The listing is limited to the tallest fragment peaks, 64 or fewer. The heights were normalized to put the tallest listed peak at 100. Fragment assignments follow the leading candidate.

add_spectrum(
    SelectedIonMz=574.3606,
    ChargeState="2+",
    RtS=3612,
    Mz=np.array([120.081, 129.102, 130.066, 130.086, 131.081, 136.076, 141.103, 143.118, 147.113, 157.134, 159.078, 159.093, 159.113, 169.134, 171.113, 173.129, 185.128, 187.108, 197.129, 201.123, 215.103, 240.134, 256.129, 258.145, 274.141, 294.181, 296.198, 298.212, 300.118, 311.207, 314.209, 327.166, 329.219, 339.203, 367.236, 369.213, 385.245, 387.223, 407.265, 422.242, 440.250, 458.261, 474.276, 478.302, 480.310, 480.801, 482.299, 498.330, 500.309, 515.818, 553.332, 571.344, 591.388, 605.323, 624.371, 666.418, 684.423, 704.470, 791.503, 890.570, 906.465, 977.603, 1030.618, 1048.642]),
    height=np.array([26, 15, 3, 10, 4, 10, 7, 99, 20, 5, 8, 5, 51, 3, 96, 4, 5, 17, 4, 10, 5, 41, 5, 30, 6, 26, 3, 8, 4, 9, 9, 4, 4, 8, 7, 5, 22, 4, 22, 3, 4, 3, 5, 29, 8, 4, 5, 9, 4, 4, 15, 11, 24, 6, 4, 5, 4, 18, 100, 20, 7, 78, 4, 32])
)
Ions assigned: y1 = 147.113; y2 = 294.181; y3 = 407.265; y4 = 478.302; y5 = 591.388; y5^2 = 296.198; y6 = 704.470; y7 = 791.503; y8 = 890.570; y9 = 977.603; y10 = 1048.642; b2 = 171.113; b3 = 258.145; y1-H2O = 129.102; y1-NH3 = 130.086; y10-H2O^2 = 515.818; b3-H2O = 240.134; b4-H2O = 339.203; a2 = 143.118; internal AS-CO = 131.081; internal LA-CO = 157.134; internal AS = 159.078; internal SV-CO = 159.113; internal SL-CO = 173.129; internal LA = 185.128; internal SV = 187.108; internal SL = 201.123; internal SVS-H2O = 256.129; internal SVS = 274.141; internal LLA = 298.212; internal SLL = 314.209; internal SLLA = 385.245; internal SVSL = 387.223; immonium F = 120.081
Assignment: VASVSLLALFK [near certain, 99%]
Intensity explained: 83%; Bonds covered: 10 of 10; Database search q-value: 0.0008; Neutral mass: 1146.707 Da; Order taken from the database: none

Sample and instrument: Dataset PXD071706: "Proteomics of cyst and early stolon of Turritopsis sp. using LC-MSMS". Experimental condition: organism: Turritopsis sp; material: early stolon; treatment: mechanical injury. The peptides result from digestion with trypsin. Acquisition: HCD on LTQ Orbitrap.